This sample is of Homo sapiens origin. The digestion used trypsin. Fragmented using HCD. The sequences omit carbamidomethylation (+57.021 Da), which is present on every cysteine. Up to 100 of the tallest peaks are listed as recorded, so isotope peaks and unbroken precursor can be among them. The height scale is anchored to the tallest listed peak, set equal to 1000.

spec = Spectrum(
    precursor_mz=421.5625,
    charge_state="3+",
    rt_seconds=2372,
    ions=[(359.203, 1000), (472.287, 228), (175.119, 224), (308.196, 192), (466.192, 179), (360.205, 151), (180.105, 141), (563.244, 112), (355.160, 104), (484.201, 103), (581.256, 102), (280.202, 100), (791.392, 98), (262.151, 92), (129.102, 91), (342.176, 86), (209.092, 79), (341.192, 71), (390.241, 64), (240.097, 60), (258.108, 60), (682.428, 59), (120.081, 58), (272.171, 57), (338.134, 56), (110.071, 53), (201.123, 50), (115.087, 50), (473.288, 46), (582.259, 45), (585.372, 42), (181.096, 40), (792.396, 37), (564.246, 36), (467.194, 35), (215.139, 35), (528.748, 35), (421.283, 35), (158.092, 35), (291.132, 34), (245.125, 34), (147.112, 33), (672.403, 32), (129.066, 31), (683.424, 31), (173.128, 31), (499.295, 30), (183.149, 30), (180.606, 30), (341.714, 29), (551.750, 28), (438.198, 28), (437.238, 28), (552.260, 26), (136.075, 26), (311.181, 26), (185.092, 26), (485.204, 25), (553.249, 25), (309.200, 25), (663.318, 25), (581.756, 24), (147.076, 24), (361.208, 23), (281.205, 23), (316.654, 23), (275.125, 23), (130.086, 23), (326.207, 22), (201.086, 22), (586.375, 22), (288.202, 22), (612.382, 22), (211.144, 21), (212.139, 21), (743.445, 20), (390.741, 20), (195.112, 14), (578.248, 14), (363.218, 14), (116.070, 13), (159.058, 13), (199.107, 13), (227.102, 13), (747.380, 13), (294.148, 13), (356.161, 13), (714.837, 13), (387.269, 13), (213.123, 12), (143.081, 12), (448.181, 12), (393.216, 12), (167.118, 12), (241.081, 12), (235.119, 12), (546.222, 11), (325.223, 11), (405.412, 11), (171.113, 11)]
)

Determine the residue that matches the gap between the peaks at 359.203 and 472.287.
That is a gap of 113.084, so it matches leucine or isoleucine (L/I) (residue mass 113.084).

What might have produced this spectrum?
EPEQPPLIPSR
Confidence: 99%

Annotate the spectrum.
y1-NH3+ 158.092
int PP-CO 167.118
y1+ 175.119
y3++ 180.105
y3++ 13C 180.606
int PL-CO 183.149
int PS 185.092
int PP 195.112
a2+ 199.107
b2-H2O+ 209.092
int PL 211.144
b2+ 227.102
int EQ-H2O 240.097
y2-NH3+ 245.125
int EQ 258.108
y2+ 262.151
int PPL 308.196
int PPL 13C 309.200
b3-H2O+ 338.134
y3-H2O+ 341.192
y6++ 341.714
y3-NH3+ 342.176
int PEQ 355.160
int PEQ 13C 356.161
y3+ 359.203
y3+ 13C 360.205
y3+ 13C2 361.208
y7++ 390.241
y7++ 13C 390.741
int PPLI 421.283
b4-H2O+ 466.192
b4-H2O+ 13C 467.194
y4+ 472.287
y4+ 13C 473.288
b4+ 484.201
b4+ 13C 485.204
b5-H2O+ 563.244
b5-H2O+ 13C 564.246
b5+ 581.256
b5+ 13C 582.259
y5+ 585.372
y5+ 13C 586.375
y6+ 682.428
b7+ 791.392
b7+ 13C 792.396

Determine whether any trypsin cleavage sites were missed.
Zero missed sites.